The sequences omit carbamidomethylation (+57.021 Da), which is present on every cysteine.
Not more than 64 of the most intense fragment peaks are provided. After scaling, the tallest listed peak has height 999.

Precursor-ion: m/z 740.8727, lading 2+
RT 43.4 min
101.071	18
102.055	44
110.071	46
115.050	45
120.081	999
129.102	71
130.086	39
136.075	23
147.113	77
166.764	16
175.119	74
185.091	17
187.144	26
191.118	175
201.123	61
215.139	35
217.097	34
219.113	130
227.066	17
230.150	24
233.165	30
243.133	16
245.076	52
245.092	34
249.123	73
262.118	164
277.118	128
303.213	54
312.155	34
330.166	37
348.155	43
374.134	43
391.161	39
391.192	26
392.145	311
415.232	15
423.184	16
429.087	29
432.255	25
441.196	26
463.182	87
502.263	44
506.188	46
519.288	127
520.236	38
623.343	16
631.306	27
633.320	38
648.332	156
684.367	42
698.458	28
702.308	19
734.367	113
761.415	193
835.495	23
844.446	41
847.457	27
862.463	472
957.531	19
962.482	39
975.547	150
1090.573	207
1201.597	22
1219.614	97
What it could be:
* [Carbamyl]-AFEDITLESERK, 99%
PTMs: carbamylation on the N-terminus | Molecular formula: C63H101N17O24 | Theoretical neutral mass: 1479.7205 Da | Mass error: +7.0 ppm | From protein: Pre-mRNA-processing factor 40 homolog A (PRPF40A, O75400) | Taxon: Homo sapiens | Residues the ladder does not order: none
Identified fragments: 120.081 (immonium F), 862.463 (y7), 392.145 (internal FED), 1090.573 (y9), 761.415 (y6), 262.118 (b2), 648.332 (y5), 975.547 (y8), 277.118 (internal FE), 519.288 (y4), 1219.614 (y10), 147.113 (y1), 249.123 (internal FE-CO), 129.102 (y1-H2O), 303.213 (y2), 245.076 (internal ED), 506.188 (b4), 115.050 (b1), 102.055 (immonium E), 502.263 (y4-NH3), 374.134 (internal FED-H2O), 844.446 (y7-H2O), 130.086 (y1-NH3), 391.161 (b3), 330.166 (internal DIT), 215.139 (internal IT), 312.155 (internal DIT-H2O), 631.306 (y5-NH3), 187.144 (internal IT-CO), 432.255 (y3), 1201.597 (y10-H2O), 957.531 (y8-H2O), 702.308 (b6-H2O), 227.066 (internal ED-H2O), 243.133 (internal LE), 415.232 (y3-NH3)

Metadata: Taxonomy: Homo sapiens. The sample: clinical group: histologically normal; time: adult; material: CD4+ T cells; extract: basic reversed-phase peptide fractionation; method: basic reversed-phase fractionation, LTQ Orbitrap Velos; fraction: 18. Fragmentation used: HCD.